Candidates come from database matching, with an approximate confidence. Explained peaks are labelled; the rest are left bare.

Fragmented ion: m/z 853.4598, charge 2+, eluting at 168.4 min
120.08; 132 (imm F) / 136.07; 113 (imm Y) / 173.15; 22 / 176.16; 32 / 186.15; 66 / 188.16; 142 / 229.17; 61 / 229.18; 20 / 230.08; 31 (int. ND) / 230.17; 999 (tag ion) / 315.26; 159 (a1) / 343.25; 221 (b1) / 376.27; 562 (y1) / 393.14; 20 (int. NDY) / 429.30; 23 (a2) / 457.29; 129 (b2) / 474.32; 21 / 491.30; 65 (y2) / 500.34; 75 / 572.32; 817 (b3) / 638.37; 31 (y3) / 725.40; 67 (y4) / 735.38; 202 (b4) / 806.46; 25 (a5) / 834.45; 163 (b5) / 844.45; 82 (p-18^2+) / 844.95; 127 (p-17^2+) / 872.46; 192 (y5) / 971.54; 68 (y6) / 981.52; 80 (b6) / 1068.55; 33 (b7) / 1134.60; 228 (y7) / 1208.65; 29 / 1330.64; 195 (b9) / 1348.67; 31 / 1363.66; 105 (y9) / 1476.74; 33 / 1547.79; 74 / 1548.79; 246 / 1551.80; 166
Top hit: (tmt)-LNDYVFSFDK(tmt)
Assignment confidence: 99%
Formula: C75[13C]8H122N14[15N]2O22
Monoisotopic mass: 1704.9129 Da
Intensity explained: 83%
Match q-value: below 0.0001
Organism: Rattus norvegicus
Stretches of unproven order: none

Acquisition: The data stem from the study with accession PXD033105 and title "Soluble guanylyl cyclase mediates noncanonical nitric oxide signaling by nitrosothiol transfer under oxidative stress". Organisms in this study: Mus musculus and Rattus norvegicus. Peptides were generated by digestion with trypsin. Mass spectrometer used: Q Exactive HF.